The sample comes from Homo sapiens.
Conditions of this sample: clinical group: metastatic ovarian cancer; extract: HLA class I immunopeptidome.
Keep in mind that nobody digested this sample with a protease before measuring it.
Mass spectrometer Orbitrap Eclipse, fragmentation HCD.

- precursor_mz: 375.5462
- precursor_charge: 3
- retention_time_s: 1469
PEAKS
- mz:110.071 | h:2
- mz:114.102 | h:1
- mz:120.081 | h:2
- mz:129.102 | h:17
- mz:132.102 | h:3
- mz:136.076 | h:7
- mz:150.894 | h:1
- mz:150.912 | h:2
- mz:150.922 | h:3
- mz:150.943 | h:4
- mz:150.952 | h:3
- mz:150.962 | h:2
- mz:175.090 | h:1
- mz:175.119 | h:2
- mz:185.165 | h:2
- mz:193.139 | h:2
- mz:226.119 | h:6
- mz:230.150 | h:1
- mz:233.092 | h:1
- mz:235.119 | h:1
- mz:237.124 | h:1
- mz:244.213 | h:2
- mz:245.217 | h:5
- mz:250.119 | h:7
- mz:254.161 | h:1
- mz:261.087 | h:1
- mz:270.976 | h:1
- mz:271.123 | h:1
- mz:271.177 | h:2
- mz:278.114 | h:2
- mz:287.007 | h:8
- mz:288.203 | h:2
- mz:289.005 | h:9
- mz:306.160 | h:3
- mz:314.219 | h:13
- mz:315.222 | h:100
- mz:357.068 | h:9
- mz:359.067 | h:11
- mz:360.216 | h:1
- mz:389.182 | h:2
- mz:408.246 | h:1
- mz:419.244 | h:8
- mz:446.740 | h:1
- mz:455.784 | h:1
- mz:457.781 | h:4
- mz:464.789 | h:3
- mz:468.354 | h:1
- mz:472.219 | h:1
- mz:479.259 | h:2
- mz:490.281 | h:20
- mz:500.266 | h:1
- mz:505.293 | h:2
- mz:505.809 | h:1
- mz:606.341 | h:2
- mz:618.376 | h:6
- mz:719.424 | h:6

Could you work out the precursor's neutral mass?
By the relation M = (m/z − 1.00728) × 3, M is 1123.617 Da.

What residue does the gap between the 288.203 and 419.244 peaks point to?
The spacing of 131.041 matches methionine (M), whose residue mass is 131.040.

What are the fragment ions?
132.102: y1, 136.076: immonium Y, 226.119: b2-NH3, 271.177: y2-NH3, 288.203: y2, 360.216: y6^2+, 389.182: b3-NH3, 419.244: y3, 490.281: y4, 618.376: y5, 719.424: y6

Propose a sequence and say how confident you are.
KNYTKAMRL
How sure: 99%